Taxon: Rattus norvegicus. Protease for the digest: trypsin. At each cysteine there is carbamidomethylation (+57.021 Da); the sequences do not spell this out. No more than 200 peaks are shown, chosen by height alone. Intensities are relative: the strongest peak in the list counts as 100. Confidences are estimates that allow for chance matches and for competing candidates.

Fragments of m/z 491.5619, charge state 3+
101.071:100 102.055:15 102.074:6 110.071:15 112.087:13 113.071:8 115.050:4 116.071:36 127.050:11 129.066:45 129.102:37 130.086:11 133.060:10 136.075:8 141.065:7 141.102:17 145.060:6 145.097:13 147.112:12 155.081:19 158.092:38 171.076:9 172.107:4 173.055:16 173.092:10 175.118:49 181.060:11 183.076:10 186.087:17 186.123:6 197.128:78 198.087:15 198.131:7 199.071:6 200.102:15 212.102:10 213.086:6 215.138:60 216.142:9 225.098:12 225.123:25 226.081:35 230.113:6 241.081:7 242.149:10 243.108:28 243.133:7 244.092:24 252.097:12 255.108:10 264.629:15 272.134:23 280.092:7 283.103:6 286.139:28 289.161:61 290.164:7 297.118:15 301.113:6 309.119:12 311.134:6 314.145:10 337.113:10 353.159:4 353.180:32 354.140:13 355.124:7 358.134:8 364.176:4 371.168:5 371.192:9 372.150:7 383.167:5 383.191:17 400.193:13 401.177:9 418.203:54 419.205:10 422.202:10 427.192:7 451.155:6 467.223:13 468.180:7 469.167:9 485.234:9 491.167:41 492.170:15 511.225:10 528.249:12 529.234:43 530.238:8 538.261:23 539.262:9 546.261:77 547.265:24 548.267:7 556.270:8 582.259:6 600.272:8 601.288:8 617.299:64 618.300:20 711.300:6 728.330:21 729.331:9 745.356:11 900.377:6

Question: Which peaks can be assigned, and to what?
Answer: 101.071 immonium Q; 102.055 a1; 102.074 immonium Q 13C; 112.087 immonium R-NH3; 129.066 int AG; 145.060 int GD-CO; 158.092 y1-NH3; 172.107 int QA-CO; 173.055 int GD; 175.118 y1; 186.087 int NA; 200.102 int QA; 215.138 a2; 216.142 a2 13C; 225.123 b2-H2O; 242.149 int IQ; 243.108 int QN; 243.133 b2; 244.092 int DQ; 264.629 y4-H2O++; 272.134 y2-NH3; 289.161 y2; 290.164 y2 13C; 301.113 int GDQ; 314.145 int QNA; 353.180 b3-H2O; 354.140 int QEN-H2O; 358.134 int NAGD; 364.176 y6-H2O++; 371.168 int QNAG; 371.192 b3; 372.150 int QEN; 400.193 y3-H2O; 401.177 y3-NH3; 418.203 y3; 419.205 y3 13C; 467.223 b4-H2O; 485.234 b4; 528.249 y4-H2O; 529.234 y4-NH3; 530.238 y4-NH3 13C; 538.261 b5-H2O; 539.262 b5-H2O 13C; 546.261 y4; 547.265 y4 13C; 548.267 y4 13C2; 556.270 b5; 600.272 y5-NH3; 617.299 y5; 618.300 y5 13C; 745.356 y6; 900.377 y8-NH3

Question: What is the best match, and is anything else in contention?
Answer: EIQNAGDQAQENR
Posterior probability: 0.99

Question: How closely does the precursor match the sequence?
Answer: The error is -0.9 ppm relative to the theoretical m/z of 491.5623.

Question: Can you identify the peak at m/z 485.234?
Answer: At m/z 485.234: b4, corresponding to the first 4 residues (EIQN), charge 1+.

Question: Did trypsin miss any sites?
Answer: There are none.

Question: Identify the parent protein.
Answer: Polymeric immunoglobulin receptor (Pigr, P15083), residues 615 to 627.